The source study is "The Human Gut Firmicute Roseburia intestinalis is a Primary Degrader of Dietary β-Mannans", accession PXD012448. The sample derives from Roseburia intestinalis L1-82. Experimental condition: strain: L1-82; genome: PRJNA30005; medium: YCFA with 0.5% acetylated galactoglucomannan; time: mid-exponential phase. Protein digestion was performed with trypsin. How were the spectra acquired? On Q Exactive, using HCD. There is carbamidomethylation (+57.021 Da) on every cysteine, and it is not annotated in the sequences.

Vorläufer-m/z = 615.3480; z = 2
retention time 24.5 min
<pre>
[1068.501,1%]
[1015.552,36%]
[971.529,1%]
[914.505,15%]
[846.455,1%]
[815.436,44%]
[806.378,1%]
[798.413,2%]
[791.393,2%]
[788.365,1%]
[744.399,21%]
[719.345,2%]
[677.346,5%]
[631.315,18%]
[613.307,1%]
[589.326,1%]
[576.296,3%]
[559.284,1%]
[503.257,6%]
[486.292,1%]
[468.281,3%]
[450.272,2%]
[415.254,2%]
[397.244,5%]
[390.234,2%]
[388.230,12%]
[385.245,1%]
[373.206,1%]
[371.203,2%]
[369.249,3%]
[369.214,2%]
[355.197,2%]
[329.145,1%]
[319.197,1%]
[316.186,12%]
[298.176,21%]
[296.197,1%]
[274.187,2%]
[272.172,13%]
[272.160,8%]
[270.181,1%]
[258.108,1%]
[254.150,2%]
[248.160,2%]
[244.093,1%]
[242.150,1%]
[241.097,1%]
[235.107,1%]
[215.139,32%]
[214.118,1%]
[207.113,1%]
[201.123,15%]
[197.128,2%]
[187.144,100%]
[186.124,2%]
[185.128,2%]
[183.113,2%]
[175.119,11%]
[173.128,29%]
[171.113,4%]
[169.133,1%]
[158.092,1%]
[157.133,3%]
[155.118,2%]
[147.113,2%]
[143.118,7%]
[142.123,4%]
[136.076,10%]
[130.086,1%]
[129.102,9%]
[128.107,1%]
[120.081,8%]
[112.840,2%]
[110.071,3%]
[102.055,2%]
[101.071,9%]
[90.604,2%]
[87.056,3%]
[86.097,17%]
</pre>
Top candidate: TITVAIQDNVR
Certainty: near certain, 99%
PTMs: none | Chemical formula: C52H92N16O18 | Calculated mass: 1228.6776 Da | Mass error: +3.2 ppm | Intensity explained: 82% | Backbone bonds with an ion: 9 of 10 | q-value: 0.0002 | Source protein: Small ribosomal subunit protein uS17 (rpsQ, C7GCZ6) | Precursor neutral mass: 1228.681 Da
Identified fragments:
y1+: 175.12
y2+: 274.19
y3+: 388.23
y4+: 503.26
y5+: 631.32
y6+: 744.40
y7+: 815.44
y8+: 914.51
y9+: 1015.55
b2+: 215.14
b3+: 316.19
b4+: 415.25
b5+: 486.29
y1-NH3+: 158.09
y3-NH3+: 371.20
y5-H2O+: 613.31
y7-NH3+: 798.41
b2-H2O+: 197.13
b3-H2O+: 298.18
b4-H2O+: 397.24
b5-H2O+: 468.28
a2+: 187.14
VA-CO internal: 143.12
AI-CO internal: 157.13
VA internal: 171.11
TV-CO internal: 173.13
TV-H2O internal: 183.11
AI internal: 185.13
NV-CO internal: 186.12
TV internal: 201.12
NV internal: 214.12
IQ internal: 242.15
QD internal: 244.09
TVA-H2O internal: 254.15
TVA internal: 272.16
DNV internal: 329.15
ITVA internal: 385.25
immonium L/I: 86.10
immonium N: 87.06
immonium Q: 101.07